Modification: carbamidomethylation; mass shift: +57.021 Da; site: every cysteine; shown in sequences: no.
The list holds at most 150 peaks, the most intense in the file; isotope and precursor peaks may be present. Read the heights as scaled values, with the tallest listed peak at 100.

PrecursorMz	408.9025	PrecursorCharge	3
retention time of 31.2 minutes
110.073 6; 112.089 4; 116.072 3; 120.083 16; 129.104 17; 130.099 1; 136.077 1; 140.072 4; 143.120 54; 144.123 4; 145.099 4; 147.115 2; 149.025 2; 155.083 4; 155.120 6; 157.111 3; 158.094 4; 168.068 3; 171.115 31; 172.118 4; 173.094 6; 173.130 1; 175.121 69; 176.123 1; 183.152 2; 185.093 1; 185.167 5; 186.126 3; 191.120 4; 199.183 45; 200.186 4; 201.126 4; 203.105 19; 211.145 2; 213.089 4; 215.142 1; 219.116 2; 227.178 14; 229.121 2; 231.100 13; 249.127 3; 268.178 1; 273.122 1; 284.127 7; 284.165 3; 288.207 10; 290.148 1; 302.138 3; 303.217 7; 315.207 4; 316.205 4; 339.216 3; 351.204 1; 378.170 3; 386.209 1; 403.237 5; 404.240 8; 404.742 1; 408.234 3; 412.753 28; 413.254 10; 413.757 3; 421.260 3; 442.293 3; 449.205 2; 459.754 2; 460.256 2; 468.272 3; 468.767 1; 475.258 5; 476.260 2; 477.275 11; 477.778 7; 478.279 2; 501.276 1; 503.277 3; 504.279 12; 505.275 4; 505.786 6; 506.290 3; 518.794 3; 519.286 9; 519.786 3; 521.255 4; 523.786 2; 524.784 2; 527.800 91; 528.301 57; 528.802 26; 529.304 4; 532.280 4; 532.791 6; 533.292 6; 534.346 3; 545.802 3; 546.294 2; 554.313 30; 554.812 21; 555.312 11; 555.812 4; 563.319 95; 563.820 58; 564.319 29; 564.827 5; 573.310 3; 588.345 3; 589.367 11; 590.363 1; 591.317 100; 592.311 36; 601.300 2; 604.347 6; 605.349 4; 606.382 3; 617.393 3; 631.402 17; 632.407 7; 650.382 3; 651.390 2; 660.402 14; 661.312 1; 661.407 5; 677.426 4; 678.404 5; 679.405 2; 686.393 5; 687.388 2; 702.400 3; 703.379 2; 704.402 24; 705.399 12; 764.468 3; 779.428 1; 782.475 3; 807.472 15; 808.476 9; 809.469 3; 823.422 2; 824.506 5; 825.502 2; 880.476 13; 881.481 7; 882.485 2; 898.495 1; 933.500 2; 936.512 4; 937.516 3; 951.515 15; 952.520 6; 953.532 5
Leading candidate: VATEFAFRKR
Confidence: almost certain
Mods: none
Elemental formula: C56H89N17O14
Monoisotopic mass: 1223.6775 Da
Intensity explained: 61%
Cleavages seen: 7 of 9
Protein: Tektin-2 (TEKT2, Q9UIF3)
Residues: 259-268
Precursor neutral mass: 1223.686 Da
Stretches of unproven order: A6-R8
Peak annotations:
* 175.12 = y1
* 303.22 = y2
* 677.43 = y5
* 339.22 = y5^2
* 824.51 = y6
* 412.75 = y6^2
* 477.28 = y7^2
* 527.80 = y8^2
* 563.32 = y9^2
* 171.12 = b2
* 157.11 = y1-18
* 158.09 = y1-17
* 442.29 = y3-17
* 589.37 = y4-17
* 660.40 = y5-17
* 807.47 = y6-17
* 404.24 = y6-17^2
* 936.51 = y7-17
* 468.27 = y7-18^2
* 518.79 = y8-18^2
* 519.29 = y8-17^2
* 554.31 = y9-18^2
* 601.30 = b6-18
* 143.12 = a2
* 145.10 = internal AT-28
* 155.08 = internal AT-18
* 173.09 = internal AT
* 191.12 = internal FA-28
* 203.11 = internal TE-28
* 213.09 = internal TE-18
* 219.12 = internal FA
* 231.10 = internal TE
* 284.13 = internal ATE-18
* 302.14 = internal ATE
* 378.17 = internal TEF
* 449.21 = internal ATEF
* 112.09 = immonium R-17
* 120.08 = immonium F
* 144.12 = a2 M+1
* 172.12 = b2 M+1
* 176.12 = y1 M+1
* 404.74 = y6-17^2 M+1
* 413.25 = y6^2 M+1
* 413.76 = y6^2 M+2
* 477.78 = y7^2 M+1
* 478.28 = y7^2 M+2
* 519.79 = y8-17^2 M+1
* 528.30 = y8^2 M+1
* 528.80 = y8^2 M+2
* 529.30 = y8^2 M+3
* 554.81 = y9-18^2 M+1
* 555.31 = y9-18^2 M+2
* 555.81 = y9-18^2 M+3
* 563.82 = y9^2 M+1
* 564.32 = y9^2 M+2
* 661.41 = y5-17 M+1
* 808.48 = y6-17 M+1
* 825.50 = y6 M+1
* 937.52 = y7-17 M+1

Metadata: The sample analysed here came from Homo sapiens. The sample was digested using trypsin. Fragmentation used: HCD.